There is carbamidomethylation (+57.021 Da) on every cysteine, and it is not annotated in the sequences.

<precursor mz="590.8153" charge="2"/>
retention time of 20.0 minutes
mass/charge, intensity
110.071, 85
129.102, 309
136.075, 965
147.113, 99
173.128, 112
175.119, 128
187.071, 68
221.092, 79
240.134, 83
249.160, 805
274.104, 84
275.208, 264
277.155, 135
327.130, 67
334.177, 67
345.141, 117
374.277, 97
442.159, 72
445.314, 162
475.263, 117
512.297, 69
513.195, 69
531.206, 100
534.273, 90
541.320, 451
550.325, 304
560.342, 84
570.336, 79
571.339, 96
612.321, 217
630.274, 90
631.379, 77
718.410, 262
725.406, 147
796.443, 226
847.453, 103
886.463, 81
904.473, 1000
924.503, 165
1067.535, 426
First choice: IYGESADAVKK
Est. probability: 99%
Alternative assignments: none close
Error: +2.1 ppm
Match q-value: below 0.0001
Taxon: Homo sapiens
Order taken from the database: none
Explained peaks: 147.113: y1 | 275.208: y2 | 374.277: y3 | 445.314: y4 | 560.342: y5 | 631.379: y6 | 718.410: y7 | 847.453: y8 | 904.473: y9 | 1067.535: y10 | 534.273: y10^2 | 277.155: b2 | 334.177: b3 | 129.102: y1-H2O | 886.463: y9-H2O | 249.160: a2 | 187.071: internal GE | 221.092: internal YG | 274.104: internal GES | 345.141: internal GESA | 136.075: Y immonium

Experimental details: Organism: Homo sapiens. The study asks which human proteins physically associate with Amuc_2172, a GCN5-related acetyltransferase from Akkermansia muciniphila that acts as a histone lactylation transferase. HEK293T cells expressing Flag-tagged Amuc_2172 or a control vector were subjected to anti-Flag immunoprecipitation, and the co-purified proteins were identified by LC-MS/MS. Conditions of this sample: strain: HEK293T; material: cells; genotype: overexpression of Flag-tagged Amuc_2172; treatment: bait: Flag-Amuc_2172; extract: anti-Flag immunoprecipitation. Digest: trypsin. Acquired on Orbitrap Fusion Lumos with HCD.